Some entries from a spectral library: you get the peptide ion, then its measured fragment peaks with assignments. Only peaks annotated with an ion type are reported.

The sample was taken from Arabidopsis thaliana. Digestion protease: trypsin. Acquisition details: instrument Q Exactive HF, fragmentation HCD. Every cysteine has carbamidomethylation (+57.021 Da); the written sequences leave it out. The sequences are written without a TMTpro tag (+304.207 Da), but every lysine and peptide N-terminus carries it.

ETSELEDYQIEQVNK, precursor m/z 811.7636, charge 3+
1. 101.071=123 immonium Q
2. 102.055=82 immonium E
3. 136.076=1000 immonium Y
4. 215.138=66 internal EL-CO
5. 240.097=119 internal EQ-H2O
6. 243.133=111 internal EL
7. 245.076=133 internal ED
8. 251.101=131 internal DY-CO
9. 258.108=74 internal EQ
10. 279.096=65 internal DY
11. 292.129=179 internal YQ
12. 305.214=256 whole tag
13. 358.160=73 internal LED
14. 407.153=82 internal DYQ
15. 434.256=184 b1
16. 451.320=486 y1
17. 535.301=96 b2
18. 565.363=592 y2
19. 622.330=86 b3
20. 664.432=248 y3
21. 723.381=80 a4
22. 751.379=603 b4
23. 775.458=99 y4-NH3
24. 792.488=129 y4
25. 864.463=310 b5
26. 921.534=175 y5
27. 993.507=268 b6
28. 1108.533=701 b7
29. 1271.607=131 b8
30. 1399.659=102 b9
Match confidence: 0.99

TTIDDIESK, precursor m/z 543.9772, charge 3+
1. 102.055=196 immonium E
2. 269.680=72 y2²⁺
3. 305.214=192 whole tag
4. 406.261=157 b1
5. 451.319=657 y1
6. 489.299=138 b2-H2O
7. 507.309=434 b2
8. 538.351=610 y2
9. 620.397=140 b3
10. 649.386=127 y3-H2O
11. 667.393=282 y3
12. 735.422=175 b4
13. 850.445=1000 b5
Match confidence: 0.99

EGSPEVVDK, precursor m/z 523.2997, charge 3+
1. 102.056=98 immonium E
2. 305.214=281 whole tag
3. 434.257=145 b1
4. 451.320=1000 y1
5. 491.279=107 b2
6. 550.317=107 a3
7. 560.302=195 b3-H2O
8. 566.347=581 y2
9. 578.311=610 b3
10. 665.415=200 y3
11. 776.411=155 a5
12. 804.405=736 b5
Match confidence: 0.99

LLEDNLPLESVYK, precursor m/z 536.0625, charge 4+
1. 102.055=257 immonium E
2. 136.076=718 immonium Y
3. 305.214=184 whole tag
4. 307.695=61 y2²⁺
5. 340.186=178 internal PLE
6. 390.301=71 a1
7. 418.298=414 b1
8. 427.219=72 internal PLES
9. 451.319=1000 y1
10. 531.382=277 b2
11. 614.382=472 y2
12. 660.424=156 b3
13. 775.450=187 b4
14. 800.487=50 y4
15. 889.493=432 b5
16. 1002.576=167 b6
Match confidence: 0.99